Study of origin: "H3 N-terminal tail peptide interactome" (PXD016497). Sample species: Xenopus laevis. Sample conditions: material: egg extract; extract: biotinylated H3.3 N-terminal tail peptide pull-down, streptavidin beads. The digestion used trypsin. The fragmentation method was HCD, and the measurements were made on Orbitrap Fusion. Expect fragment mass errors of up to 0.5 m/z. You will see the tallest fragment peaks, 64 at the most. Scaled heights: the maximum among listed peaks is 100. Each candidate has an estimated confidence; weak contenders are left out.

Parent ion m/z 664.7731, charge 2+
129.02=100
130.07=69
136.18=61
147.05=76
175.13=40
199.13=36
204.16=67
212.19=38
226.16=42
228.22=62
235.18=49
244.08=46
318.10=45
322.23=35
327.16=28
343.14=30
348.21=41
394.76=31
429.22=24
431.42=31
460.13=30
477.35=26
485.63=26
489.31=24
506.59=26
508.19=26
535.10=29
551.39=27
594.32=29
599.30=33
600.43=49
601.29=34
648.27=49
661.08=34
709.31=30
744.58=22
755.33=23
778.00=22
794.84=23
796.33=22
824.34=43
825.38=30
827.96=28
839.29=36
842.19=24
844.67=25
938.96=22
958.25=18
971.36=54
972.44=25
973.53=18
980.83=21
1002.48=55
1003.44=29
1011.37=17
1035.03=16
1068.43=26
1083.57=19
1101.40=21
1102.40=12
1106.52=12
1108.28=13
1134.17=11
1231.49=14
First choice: GGNEFDDFENGK, probability 0.98
Mods: none
Monoisotopic mass: 1327.5317 Da
Matched intensity: 25%
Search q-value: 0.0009
Measured neutral mass: 1327.532 Da
Order not shown by the fragments: G1-E4, F8-E9
Annotated peaks: 129.02 = y1-H2O; 147.05 = y1; 204.16 = y2; 318.10 = y3; 429.22 = y4-H2O; 594.32 = y5; 709.31 = y6; 824.34 = y7; 971.36 = y8; 972.44 = y8 iso1; 1011.37 = b9; 1108.28 = b10-NH3